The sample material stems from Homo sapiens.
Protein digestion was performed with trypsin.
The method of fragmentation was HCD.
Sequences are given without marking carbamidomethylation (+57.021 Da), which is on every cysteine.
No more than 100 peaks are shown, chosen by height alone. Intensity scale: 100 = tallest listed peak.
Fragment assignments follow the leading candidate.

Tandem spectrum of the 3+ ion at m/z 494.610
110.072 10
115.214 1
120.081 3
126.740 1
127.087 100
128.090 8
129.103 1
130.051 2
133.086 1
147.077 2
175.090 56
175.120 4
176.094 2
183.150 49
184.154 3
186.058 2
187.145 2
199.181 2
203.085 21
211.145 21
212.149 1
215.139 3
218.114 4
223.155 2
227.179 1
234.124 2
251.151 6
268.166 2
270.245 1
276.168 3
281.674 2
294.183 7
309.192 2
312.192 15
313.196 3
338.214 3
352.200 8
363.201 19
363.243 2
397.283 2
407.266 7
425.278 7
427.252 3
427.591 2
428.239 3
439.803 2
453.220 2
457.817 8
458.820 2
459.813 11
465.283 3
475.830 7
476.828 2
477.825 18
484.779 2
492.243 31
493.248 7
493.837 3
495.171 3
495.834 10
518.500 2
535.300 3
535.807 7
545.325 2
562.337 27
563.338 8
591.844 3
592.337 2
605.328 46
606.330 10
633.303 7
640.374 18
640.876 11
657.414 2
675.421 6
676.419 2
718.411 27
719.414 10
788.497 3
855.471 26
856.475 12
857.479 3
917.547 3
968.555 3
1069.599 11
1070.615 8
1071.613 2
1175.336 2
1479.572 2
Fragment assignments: {"175.12": "y1", "276.17": "y2", "363.20": "y3", "492.24": "y4", "605.33": "y5", "718.41": "y6", "855.47": "y7", "428.24": "y7 2+", "968.56": "y8", "484.78": "y8 2+", "1069.60": "y9", "535.30": "y9 2+", "591.84": "y10 2+", "640.37": "y11 2+", "427.25": "y11 3+", "203.09": "b2", "175.09": "a2", "183.15": "int. PI-CO", "187.15": "int. IT-CO", "211.15": "int. PI", "215.14": "int. IT", "223.16": "int. LH-CO", "251.15": "int. LH", "294.18": "int. PIT-H2O", "312.19": "int. PIT", "352.20": "int. TLH", "425.28": "int. PITL", "465.28": "int. ITLH", "562.34": "int. PITLH", "675.42": "int. PITLHL", "110.07": "imm. H", "176.09": "a2 isotope", "184.15": "int. PI-CO isotope", "212.15": "int. PI isotope", "313.20": "int. PIT isotope", "427.59": "y11 3+ isotope", "493.25": "y4 isotope", "563.34": "int. PITLH isotope", "606.33": "y5 isotope", "640.88": "y11 2+ isotope", "676.42": "int. PITLHL isotope", "719.41": "y6 isotope", "856.48": "y7 isotope", "857.48": "y7 2nd isotope"}
Assignment: AMPITLHLLQ(+0.98)STR
Confidence: confident
Not ruled out: nothing close
Mods: deamidation on Q10
Intensity explained: 67%
Source protein: Transcription elongation factor A protein 2 (TCEA2, Q15560)
Species: Homo sapiens
Order not shown by the fragments: A1-M2